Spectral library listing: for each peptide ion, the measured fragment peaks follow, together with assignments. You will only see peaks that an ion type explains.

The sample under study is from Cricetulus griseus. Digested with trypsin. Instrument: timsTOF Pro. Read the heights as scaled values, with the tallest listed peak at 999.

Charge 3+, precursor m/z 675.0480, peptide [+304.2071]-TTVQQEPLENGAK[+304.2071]
305.22 63 tag ion
340.19 78 internal EPL
406.26 108 b1
451.32 413 y1
489.30 104 b2-H2O
507.31 665 b2
522.36 142 y2
578.38 206 a3
579.38 455 y3
606.38 964 b3
693.42 520 y4
706.44 229 a4
734.44 999 b4
805.44 102 y5-NH3
822.47 538 y5
834.50 131 a5
862.49 393 b5
991.54 518 b6
1032.60 164 y7
Confidence: 0.99

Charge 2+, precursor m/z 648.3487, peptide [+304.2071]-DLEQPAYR
136.08 392 Imm-Y
175.12 149 y1
321.15 35 y2-NH3
392.20 18 y3-NH3
420.24 73 b1
489.24 100 y4-NH3
506.27 94 y4
533.32 42 b2
617.31 64 y5-NH3
634.32 129 y5
662.36 99 b3
790.43 133 b4
876.46 210 y7
958.52 47 b6
1295.68 999 parent
Confidence: 0.99